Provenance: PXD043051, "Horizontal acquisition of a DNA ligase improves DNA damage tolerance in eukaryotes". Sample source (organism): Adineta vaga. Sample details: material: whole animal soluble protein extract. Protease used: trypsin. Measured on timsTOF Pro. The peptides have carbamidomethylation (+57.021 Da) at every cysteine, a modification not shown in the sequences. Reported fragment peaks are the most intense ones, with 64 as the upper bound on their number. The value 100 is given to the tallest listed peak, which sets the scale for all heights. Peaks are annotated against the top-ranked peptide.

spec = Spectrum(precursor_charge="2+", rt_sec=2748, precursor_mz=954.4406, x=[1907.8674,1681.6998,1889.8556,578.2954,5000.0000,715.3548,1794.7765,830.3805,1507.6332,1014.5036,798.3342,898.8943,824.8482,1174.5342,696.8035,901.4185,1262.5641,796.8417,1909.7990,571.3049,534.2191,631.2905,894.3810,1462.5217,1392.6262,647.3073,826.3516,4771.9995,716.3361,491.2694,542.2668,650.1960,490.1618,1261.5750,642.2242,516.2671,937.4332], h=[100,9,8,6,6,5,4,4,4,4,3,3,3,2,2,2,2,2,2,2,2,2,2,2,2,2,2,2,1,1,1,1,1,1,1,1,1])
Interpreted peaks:
491.27  y4
578.30  y5
715.35  y6
830.38  y7
901.42  y8
1014.50  y9
1174.53  y10
1261.58  y11
631.29  y11²⁺
1392.63  y12
696.80  y12²⁺
1507.63  y13
1681.70  y15
1794.78  y16
516.27  b5
647.31  b6
894.38  b8
824.85  b15²⁺
716.34  b7-H2O
1907.87  precursor
Putative peptide: ILSSDMSCLADHSCAIK (firm)
Formula: C77H130N22O28S3
Monoisotopic mass: 1906.8587 Da
Error: +4.2 ppm
Matched intensity: 80%
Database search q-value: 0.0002
Residues whose order the peaks leave open: C14-A15, I16-K17